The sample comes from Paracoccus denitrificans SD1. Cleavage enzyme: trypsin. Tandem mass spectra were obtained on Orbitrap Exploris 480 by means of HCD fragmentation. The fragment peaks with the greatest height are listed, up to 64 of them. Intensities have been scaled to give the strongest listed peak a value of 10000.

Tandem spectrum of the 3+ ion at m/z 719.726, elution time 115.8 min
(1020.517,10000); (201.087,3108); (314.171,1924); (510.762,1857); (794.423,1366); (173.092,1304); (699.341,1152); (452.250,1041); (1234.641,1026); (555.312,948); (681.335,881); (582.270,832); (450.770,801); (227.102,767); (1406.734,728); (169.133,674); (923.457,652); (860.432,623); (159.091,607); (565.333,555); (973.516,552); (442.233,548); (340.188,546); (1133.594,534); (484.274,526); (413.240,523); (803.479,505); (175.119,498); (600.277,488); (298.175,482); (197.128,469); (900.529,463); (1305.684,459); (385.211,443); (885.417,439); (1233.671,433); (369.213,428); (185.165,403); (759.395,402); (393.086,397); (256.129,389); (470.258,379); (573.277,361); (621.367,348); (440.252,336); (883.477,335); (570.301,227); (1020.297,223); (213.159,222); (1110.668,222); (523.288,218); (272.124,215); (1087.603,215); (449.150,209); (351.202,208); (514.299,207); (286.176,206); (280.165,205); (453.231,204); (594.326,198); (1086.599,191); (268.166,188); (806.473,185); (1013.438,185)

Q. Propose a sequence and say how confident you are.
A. AEIVAAPVTATLPELVEMFR
Confidence: high, 99%

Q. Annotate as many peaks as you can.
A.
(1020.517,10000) y8; (201.087,3108) b2; (314.171,1924) b3; (510.762,1857) y8++; (794.423,1366) y6; (173.092,1304) a2; (699.341,1152) int. PELVEM; (452.250,1041) n/a; (1234.641,1026) y10; (555.312,948) b6; (681.335,881) y5; (582.270,832) y4; (450.770,801) n/a; (227.102,767) int. PE; (1406.734,728) y12; (169.133,674) int. PV-CO; (923.457,652) y7; (860.432,623) n/a; (159.091,607) n/a; (565.333,555) n/a; (973.516,552) n/a; (442.233,548) n/a; (340.188,546) int. LPE; (1133.594,534) y9; (484.274,526) b5; (413.240,523) b4; (803.479,505) n/a; (175.119,498) y1; (600.277,488) n/a; (298.175,482) int. PVT; (197.128,469) int. PV; (900.529,463) n/a; (1305.684,459) y11; (385.211,443) n/a; (885.417,439) n/a; (1233.671,433) n/a; (369.213,428) int. APVT; (185.165,403) int. IV-CO; (759.395,402) n/a; (393.086,397) n/a; (256.129,389) n/a; (470.258,379) int. PVTAT; (573.277,361) n/a; (621.367,348) n/a; (440.252,336) n/a; (883.477,335) n/a; (570.301,227) n/a; (1020.297,223) n/a; (213.159,222) int. IV; (1110.668,222) n/a; (523.288,218) n/a; (272.124,215) n/a; (1087.603,215) n/a; (449.150,209) n/a; (351.202,208) n/a; (514.299,207) n/a; (286.176,206) a3; (280.165,205) int. PVT-H2O; (453.231,204) y3; (594.326,198) n/a; (1086.599,191) n/a; (268.166,188) int. APV; (806.473,185) n/a; (1013.438,185) n/a

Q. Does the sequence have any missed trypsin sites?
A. No, none.

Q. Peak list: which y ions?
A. y1, y3, y4, y5, y6, y7, y8, y9, y10, y11 and y12.